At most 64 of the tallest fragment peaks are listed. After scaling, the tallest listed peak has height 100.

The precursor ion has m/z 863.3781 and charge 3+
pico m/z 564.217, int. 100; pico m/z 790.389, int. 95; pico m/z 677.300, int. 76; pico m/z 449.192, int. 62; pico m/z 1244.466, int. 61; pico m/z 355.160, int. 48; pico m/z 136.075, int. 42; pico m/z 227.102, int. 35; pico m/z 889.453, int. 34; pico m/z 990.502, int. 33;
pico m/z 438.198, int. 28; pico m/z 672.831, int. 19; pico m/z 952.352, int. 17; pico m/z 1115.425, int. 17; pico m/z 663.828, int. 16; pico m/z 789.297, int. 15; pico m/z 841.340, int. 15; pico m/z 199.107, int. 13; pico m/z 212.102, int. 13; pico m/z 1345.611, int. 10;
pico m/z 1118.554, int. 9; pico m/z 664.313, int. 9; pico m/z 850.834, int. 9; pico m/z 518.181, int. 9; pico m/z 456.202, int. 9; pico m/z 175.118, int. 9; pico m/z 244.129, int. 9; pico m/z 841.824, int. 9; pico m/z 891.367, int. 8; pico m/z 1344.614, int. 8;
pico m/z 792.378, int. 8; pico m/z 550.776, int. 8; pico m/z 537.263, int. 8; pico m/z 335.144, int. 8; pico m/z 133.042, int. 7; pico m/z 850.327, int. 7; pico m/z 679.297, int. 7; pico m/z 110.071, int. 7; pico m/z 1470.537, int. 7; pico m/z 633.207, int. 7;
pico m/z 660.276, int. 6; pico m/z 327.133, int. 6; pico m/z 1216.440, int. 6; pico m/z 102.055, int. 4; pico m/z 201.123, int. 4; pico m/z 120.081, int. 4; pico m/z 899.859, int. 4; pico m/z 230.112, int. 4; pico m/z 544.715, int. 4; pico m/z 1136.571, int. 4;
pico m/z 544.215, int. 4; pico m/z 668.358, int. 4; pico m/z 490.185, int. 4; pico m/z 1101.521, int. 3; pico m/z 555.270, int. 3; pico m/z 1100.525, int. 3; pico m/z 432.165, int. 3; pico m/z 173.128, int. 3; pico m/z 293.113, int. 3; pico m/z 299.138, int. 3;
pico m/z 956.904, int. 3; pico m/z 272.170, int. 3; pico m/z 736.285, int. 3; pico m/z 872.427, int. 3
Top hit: GC(+57.02)YHN(+0.98)GVYYEPEQTVLIDNC(+57.02)R, probability 99%
PTMs: carbamidomethylation on C2, deamidation on N5 and carbamidomethylation on C20
Calculated mass: 2587.1108 Da
Share of listed intensity explained: 84%
Species: Homo sapiens
Measured neutral mass: 2587.112 Da
Order taken from the database: G1-H4, G6-V7, P11-E12
Assigned peaks:
102.055,imm(E)
110.071,imm(H)
133.042,imm(C(cam))
136.075,imm(Y)
173.128,internal-TV-CO
175.118,y1+
199.107,internal-EP-CO
201.123,internal-TV
212.102,internal-QT-H2O
227.102,internal-EP
230.112,internal-QT
293.113,internal-YE
299.138,internal-YY-CO
327.133,internal-YY
335.144,y2+
355.160,internal-PEQ
432.165,y3-NH3+
449.192,y3+
490.185,a4+
518.181,b4+
550.776,y9-H2O++
564.217,y4+
633.207,b5+
660.276,y5-NH3+
663.828,y11-H2O++
664.313,y11-NH3++
668.358,internal-PEQTVL
672.831,y11++
677.300,y5+
789.297,b7+
790.389,y6+
841.824,b14-NH3++
850.327,b14++
850.834,b14++ iso1
872.427,y7-NH3+
889.453,y7+
952.352,b8+
990.502,y8+
1115.425,b9+
1118.554,y9+
1244.466,b10+

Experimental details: The sample comes from Homo sapiens. Sample details: material: colorectal tissue, microdissected cells (FFPE); clinical group: normal mucosa. The method of fragmentation was HCD.